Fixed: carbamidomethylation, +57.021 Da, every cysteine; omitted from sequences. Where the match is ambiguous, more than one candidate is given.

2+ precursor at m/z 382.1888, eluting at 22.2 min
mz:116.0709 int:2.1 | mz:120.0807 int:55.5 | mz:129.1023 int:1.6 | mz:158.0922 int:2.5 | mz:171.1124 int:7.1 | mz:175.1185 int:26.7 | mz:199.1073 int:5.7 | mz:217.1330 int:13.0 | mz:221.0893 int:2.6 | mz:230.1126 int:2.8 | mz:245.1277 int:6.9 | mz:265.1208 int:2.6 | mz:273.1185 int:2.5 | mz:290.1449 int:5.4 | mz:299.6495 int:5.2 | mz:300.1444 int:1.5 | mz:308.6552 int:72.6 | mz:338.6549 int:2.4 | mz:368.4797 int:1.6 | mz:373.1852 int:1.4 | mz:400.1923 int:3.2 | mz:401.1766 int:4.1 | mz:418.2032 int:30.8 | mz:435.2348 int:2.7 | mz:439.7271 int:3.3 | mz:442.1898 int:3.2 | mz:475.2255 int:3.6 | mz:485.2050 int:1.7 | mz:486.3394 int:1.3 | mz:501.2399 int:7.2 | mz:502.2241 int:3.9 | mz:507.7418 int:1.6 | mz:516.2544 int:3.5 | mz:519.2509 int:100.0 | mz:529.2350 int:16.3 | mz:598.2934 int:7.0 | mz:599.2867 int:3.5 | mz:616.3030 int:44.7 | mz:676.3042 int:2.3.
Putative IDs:
1) FPTQDR [0.99]
Formula: C33H50N10O11 | Precursor error: -3.9 ppm | Protein match: Zinc finger protein 408 (ZNF408, Q9H9D4) | Residues: 239-244 | Organism: Homo sapiens
What each peak is: 519.25 [y4]; 308.66 [y5^2+]; 120.08 [imm(F)]; 616.30 [y5]; 418.20 [y3]; 175.12 [y1]; 217.13 [a2]; 501.24 [y4-18]; 171.11 [PT-28 internal]; 598.29 [y5-18]; 245.13 [b2]; 199.11 [PT internal]; 290.14 [y2]; 299.65 [y5-18^2+]; 401.18 [y3-17]; 502.22 [y4-17]; 400.19 [y3-18]; 442.19 [PTQD internal]; 230.11 [TQ internal]; 158.09 [y1-17]; 273.12 [y2-17]; 300.14 [y5-17^2+]; 373.19 [parent-18^2+]

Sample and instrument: Taxonomy: Homo sapiens. Proteins were proteolysed with trypsin. Ion dissociation was performed by HCD.